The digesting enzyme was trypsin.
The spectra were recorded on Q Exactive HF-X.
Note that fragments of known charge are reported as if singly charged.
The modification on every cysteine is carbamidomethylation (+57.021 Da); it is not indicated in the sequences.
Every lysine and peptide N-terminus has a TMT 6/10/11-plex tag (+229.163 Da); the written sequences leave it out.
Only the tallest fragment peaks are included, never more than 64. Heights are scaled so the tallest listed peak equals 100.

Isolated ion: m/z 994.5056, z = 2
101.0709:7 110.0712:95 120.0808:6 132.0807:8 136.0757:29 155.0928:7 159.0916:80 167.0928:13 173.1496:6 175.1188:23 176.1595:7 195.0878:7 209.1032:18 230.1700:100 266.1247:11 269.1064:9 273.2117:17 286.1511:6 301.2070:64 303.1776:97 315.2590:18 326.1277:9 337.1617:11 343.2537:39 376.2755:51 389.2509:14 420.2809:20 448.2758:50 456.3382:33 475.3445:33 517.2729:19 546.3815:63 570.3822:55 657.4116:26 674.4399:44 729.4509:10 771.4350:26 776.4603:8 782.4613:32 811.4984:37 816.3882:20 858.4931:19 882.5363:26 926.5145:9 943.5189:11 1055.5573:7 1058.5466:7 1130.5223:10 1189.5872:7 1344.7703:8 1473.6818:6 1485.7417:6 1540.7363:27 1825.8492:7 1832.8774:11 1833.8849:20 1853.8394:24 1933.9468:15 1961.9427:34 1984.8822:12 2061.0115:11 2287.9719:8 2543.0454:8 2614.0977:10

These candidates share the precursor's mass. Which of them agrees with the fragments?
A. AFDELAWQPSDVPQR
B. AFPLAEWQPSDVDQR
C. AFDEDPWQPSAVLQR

Which one? B, AFPLAEWQPSDVDQR. b and y ion matches: 5 for A, 10 for B and 6 for C.

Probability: 99%
Peaks accounted for: 175.1188: y(1), 303.1776: y(2), 517.2729: y(4), 816.3882: y(7), 1130.5223: y(9), 1540.7363: y(13), 301.2070: b(1), 448.2758: b(2), 729.4509: b(5), 858.4931: b(6), 286.1511: y(2)-NH3, 273.2117: a(1), 420.2809: a(2), 101.0709: immonium Q, 120.0808: immonium F, 159.0916: immonium W, 230.1700: tag ion